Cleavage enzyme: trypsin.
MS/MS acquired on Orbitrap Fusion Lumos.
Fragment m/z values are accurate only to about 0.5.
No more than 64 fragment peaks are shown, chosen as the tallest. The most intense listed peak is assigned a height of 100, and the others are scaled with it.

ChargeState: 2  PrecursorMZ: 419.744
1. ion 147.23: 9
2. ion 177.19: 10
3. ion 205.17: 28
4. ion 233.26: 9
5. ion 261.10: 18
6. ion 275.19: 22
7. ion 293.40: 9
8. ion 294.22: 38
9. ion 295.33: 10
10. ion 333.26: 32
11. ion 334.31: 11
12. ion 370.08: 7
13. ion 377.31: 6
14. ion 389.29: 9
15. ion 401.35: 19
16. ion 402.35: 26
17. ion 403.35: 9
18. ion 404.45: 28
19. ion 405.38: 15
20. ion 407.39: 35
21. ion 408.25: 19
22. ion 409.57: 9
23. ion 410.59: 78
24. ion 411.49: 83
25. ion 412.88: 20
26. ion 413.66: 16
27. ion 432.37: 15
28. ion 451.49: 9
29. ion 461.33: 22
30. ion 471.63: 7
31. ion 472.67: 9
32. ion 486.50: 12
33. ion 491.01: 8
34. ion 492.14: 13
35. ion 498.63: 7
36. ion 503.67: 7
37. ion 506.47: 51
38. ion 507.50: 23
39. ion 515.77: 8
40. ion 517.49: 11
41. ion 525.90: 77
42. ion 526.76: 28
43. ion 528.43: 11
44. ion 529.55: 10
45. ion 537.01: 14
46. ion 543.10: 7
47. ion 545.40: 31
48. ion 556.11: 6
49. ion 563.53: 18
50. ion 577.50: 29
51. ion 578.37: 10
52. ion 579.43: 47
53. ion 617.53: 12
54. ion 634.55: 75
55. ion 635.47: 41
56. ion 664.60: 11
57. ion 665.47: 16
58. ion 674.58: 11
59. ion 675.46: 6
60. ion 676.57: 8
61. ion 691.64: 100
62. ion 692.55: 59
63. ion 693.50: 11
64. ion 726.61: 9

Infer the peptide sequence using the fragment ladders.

The precursor ion (m/z 419.744, charge 2+) has a neutral mass of 837.473 Da.

The y-ion series, read from the C-terminus, with a start of 19.018 (water plus a proton):
y1 147.23: +128.21 = K/Q
y2 294.22: +146.99 = F
y3 407.39: +113.17 = L/I
y4 506.47: +99.08 = V
y5 634.55: +128.08 = K/Q
y6 691.64: +57.09 = G
MH+ exceeds the last y ion by 146.84, corresponding to F

Take a proton (1.007) as the start and read the b series from the N-terminus:
b2 205.17: +204.16 = possibly C + T, or F + G, or G + M(+15.99)
b3 333.26: +128.09 = K/Q
b4 432.37: +99.11 = V
b5 545.40: +113.03 = L/I
Whole peptide (MH+, less water) minus the last b ion: 275.07 = possibly F + K/Q, or K/Q + M(+15.99)

Calculated mass 837.475 Da; matched peptide FGQVLFK. The masses do not tell L from I or K from Q, so that choice is not read from the ladders.

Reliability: secure, 99%
Labelled peaks: y6 691.64, p-H2O++ 410.59, y5 634.55, y4 506.47, y5 iso1 635.47, y2 294.22, y3 407.39, b3 333.26, b5 545.40, b2 205.17, y4 iso1 507.50, b4 432.37, y5-NH3 617.53, b5-NH3 528.43, a2 177.19, y1 147.23